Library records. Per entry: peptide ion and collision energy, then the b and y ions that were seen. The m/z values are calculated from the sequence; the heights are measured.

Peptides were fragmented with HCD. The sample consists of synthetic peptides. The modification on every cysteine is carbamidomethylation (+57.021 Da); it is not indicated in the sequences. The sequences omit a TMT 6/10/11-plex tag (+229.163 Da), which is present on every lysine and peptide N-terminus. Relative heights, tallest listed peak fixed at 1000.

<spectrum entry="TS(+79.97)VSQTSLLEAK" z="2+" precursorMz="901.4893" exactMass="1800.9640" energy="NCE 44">
<Mz>331.218 376.276 447.313 576.355 689.440 802.524 889.556</Mz>
<RelativeIntensity>480 1000 750 450 230 100 130</RelativeIntensity>
<assignment>"b1" "y1" "y2" "y3" "y4" "y5" "y6"</assignment>
</spectrum>

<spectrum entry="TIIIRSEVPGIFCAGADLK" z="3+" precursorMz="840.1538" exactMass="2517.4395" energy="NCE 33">
<Mz>331.218 376.276 413.789 444.302 489.360 521.827 557.386 571.361 604.387 619.887 648.398 670.470 675.424 689.374 704.940 732.445 778.474 803.482 858.489 894.008 922.519 958.037 963.513 981.538 1015.551 1038.080 1042.646 1094.622 1110.582 1141.714 1223.666 1280.687 1295.788 1377.740 1408.873 1555.941</Mz>
<RelativeIntensity>185 629 111 148 1000 407 296 148 296 74 370 148 148 111 407 593 222 481 259 148 148 74 333 37 370 74 333 74 259 296 74 37 111 222 111 37</RelativeIntensity>
<assignment>"b1" "y1" "b5^2" "b2" "y2" "b7^2" "b3" "b8^2" "y3" "b9^2" "b10^2" "b4" "y4" "y11^2" "b11^2" "y5" "b12^2" "y6" "b13^2" "b14^2" "b15^2" "b16^2" "y7" "y16^2" "b17^2" "y17^2" "b7" "y18^2" "y8" "b8" "y9" "y10" "b10" "y11" "b11" "b12"</assignment>
</spectrum>

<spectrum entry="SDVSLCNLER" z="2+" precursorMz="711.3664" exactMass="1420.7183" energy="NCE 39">
<Mz>175.119 304.162 317.202 417.246 432.229 531.298 618.330 691.319 731.414 804.403 891.444 990.504 1005.487 1105.531 1118.571 1247.614</Mz>
<RelativeIntensity>1000 80 150 80 740 270 390 50 230 40 210 260 160 50 20 50</RelativeIntensity>
<assignment>"y1" "y2" "b1" "y3" "b2" "b3" "b4" "y5" "b5" "y6" "b6" "y8" "b7" "y9" "b8" "b9"</assignment>
</spectrum>

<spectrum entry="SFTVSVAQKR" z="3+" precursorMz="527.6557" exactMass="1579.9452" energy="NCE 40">
<Mz>175.119 266.692 317.202 330.721 366.240 415.774 459.290 464.271 508.824 532.377 559.348 565.318 632.882 660.435 664.387 703.924 731.473 751.419 830.541 850.487 917.573 921.524 1016.641 1049.583 1117.689 1264.757</Mz>
<RelativeIntensity>808 41 356 55 82 41 123 438 110 41 233 1000 288 82 603 356 219 740 123 178 411 178 151 68 137 55</RelativeIntensity>
<assignment>"y1" "y2^2" "b1" "y3^2" "y4^2" "y5^2" "y6^2" "b2" "y7^2" "y2" "y8^2" "b3" "y9^2" "y3" "b4" "b9^2" "y4" "b5" "y5" "b6" "y6" "b7" "y7" "b8" "y8" "y9"</assignment>
</spectrum>

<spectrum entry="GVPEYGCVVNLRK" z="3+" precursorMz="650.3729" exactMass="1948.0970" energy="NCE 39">
<Mz>266.692 287.192 323.234 376.276 380.256 386.260 429.790 479.324 483.313 532.377 559.339 587.850 612.355 669.382 733.903 759.504 775.419 782.429 787.422 831.964 832.440 858.572 957.641 992.471 1091.539 1117.671 1174.693 1190.608 1337.756 1466.799 1563.851</Mz>
<RelativeIntensity>20 620 50 460 20 860 30 40 20 30 30 60 390 290 70 40 90 1000 30 50 180 40 30 130 50 30 70 20 50 20 20</RelativeIntensity>
<assignment>"y2^2" "b1" "y3^2" "y1" "y4^2" "b2" "y5^2" "y6^2" "b3" "y2" "y7^2" "y8^2" "b4" "y9^2" "y10^2" "y4" "b5" "y11^2" "b12^2" "y12^2" "b6" "y5" "y6" "b7" "b8" "y7" "y8" "b9" "y9" "y10" "y11"</assignment>
</spectrum>

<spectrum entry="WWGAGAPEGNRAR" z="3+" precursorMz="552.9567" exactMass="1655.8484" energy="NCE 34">
<Mz>175.119 201.632 246.156 258.654 287.164 400.212 402.257 416.250 435.731 464.241 499.760 516.300 528.271 573.322 602.329 621.310 659.350 706.357 730.387 741.876 787.409 799.417 858.446 927.476 1055.534 1084.541</Mz>
<RelativeIntensity>380 20 100 10 1000 900 20 380 110 150 100 20 390 150 140 750 280 150 130 190 660 240 390 20 30 70</RelativeIntensity>
<assignment>"y1" "y3^2" "y2" "y4^2" "y5^2" "y7^2" "y3" "b1" "y8^2" "y9^2" "y10^2" "y4" "y11^2" "y5" "b2" "y12^2" "b3" "b11^2" "b4" "b12^2" "b5" "y7" "b6" "y9" "y11" "b8"</assignment>
</spectrum>

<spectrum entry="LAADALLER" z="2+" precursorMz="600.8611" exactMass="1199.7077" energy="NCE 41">
<Mz>175.119 304.162 343.254 414.291 417.246 485.328 530.330 600.355 601.367 671.393 716.394 784.477 787.431 858.468 897.561</Mz>
<RelativeIntensity>600 60 210 140 40 80 40 690 1000 630 50 340 70 200 50</RelativeIntensity>
<assignment>"y1" "y2" "b1" "b2" "y3" "b3" "y4" "b4" "y5" "b5" "y6" "b6" "y7" "y8" "b7"</assignment>
</spectrum>

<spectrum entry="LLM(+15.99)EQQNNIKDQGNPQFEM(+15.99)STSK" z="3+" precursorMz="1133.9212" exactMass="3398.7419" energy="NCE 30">
<Mz>343.254 376.276 456.338 463.308 564.355 650.326 651.387 732.416 798.423 843.984 901.498 927.465 965.527 994.038 1036.030 1051.059 1074.534 1102.576 1149.594 1163.615 1237.149 1299.645 1301.670 1598.768</Mz>
<RelativeIntensity>273 182 182 182 91 364 182 91 91 273 818 91 182 91 182 1000 182 91 91 182 91 455 182 182</RelativeIntensity>
<assignment>"b1" "y1" "b2" "y2" "y3" "y9^2" "y4" "b4" "y5" "b10^2" "b11^2" "y6" "b12^2" "b13^2" "y14^2" "b14^2" "y7" "b7" "y16^2" "b16^2" "b17^2" "y9" "b18^2" "y12"</assignment>
</spectrum>

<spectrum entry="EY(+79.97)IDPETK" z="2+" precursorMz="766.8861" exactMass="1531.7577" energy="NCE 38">
<Mz>359.213 376.276 477.323 602.242 606.366 703.419 715.327 818.446 830.353 931.530 1056.449</Mz>
<RelativeIntensity>190 150 220 140 30 1000 80 60 800 20 40</RelativeIntensity>
<assignment>"b1" "y1" "y2" "b2" "y3" "y4" "b3" "y5" "b4" "y6" "b6"</assignment>
</spectrum>

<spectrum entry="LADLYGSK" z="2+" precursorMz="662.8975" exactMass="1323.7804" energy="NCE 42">
<Mz>343.254 376.276 414.291 463.308 520.329 529.318 642.402 683.393 796.477 805.466 862.487 911.504 949.519 982.541</Mz>
<RelativeIntensity>500 240 190 130 320 1000 180 180 160 70 40 50 20 70</RelativeIntensity>
<assignment>"b1" "y1" "b2" "y2" "y3" "b3" "b4" "y4" "y5" "b5" "b6" "y6" "b7" "y7"</assignment>
</spectrum>

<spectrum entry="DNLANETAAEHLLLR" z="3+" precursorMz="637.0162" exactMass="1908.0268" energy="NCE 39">
<Mz>175.119 288.203 326.219 345.197 390.740 401.287 426.259 459.240 461.777 514.371 572.324 643.361 651.430 698.339 754.881 757.404 780.473 851.510 886.447 922.547 987.494 1023.595 1058.532 1129.569 1152.637 1258.611 1266.680</Mz>
<RelativeIntensity>350 120 270 120 40 290 90 750 70 350 1000 800 450 40 10 420 220 350 160 300 50 160 30 20 30 30 40</RelativeIntensity>
<assignment>"y1" "y2" "y5^2" "b1" "y6^2" "y3" "y7^2" "b2" "y8^2" "y4" "b3" "b4" "y5" "b11^2" "b12^2" "b5" "y6" "y7" "b6" "y8" "b7" "y9" "b8" "b9" "y10" "b10" "y11"</assignment>
</spectrum>

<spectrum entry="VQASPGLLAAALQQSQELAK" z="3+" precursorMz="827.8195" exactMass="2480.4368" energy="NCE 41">
<Mz>329.239 376.276 447.313 457.297 528.334 560.397 615.366 689.440 712.419 769.441 800.467 817.498 882.525 904.530 995.609 1032.589 1066.646 1137.683 1160.647 1208.720 1273.731 1321.804</Mz>
<RelativeIntensity>150 700 670 250 330 380 680 280 20 690 90 160 1000 310 190 110 150 100 60 90 40 20</RelativeIntensity>
<assignment>"b1" "y1" "y2" "b2" "b3" "y3" "b4" "y4" "b5" "b6" "y13^2" "y5" "b7" "y6" "b8" "y7" "b9" "b10" "y8" "b11" "y9" "b12"</assignment>
</spectrum>

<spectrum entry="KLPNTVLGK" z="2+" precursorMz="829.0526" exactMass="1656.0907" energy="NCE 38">
<Mz>376.276 433.297 506.831 546.381 556.366 587.428 645.450 700.512 746.497 860.540 911.608 957.593 1012.656 1070.677 1111.724 1224.808 1281.829</Mz>
<RelativeIntensity>370 430 130 370 110 1000 120 580 130 50 80 780 140 230 170 120 50</RelativeIntensity>
<assignment>"y1" "y2" "b5^2" "y3" "b6^2" "b1" "y4" "b2" "y5" "y6" "b4" "y7" "b5" "y8" "b6" "b7" "b8"</assignment>
</spectrum>

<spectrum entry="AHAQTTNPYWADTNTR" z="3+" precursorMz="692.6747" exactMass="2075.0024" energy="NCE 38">
<Mz>175.119 219.637 255.155 276.167 301.207 319.185 369.708 390.210 420.232 438.266 477.254 491.257 509.303 525.780 562.262 606.284 637.362 677.321 738.410 839.457 863.401 953.500 1026.464 1123.517 1237.560</Mz>
<RelativeIntensity>170 320 170 70 290 1000 260 80 70 790 290 740 660 90 30 210 290 460 70 40 480 140 130 220 30</RelativeIntensity>
<assignment>"y1" "b2^2" "b3^2" "y2" "b1" "b4^2" "b5^2" "y3" "b6^2" "b2" "b7^2" "y4" "b3" "b8^2" "y9^2" "y5" "b4" "y6" "b5" "b6" "y7" "b7" "y8" "y9" "y10"</assignment>
</spectrum>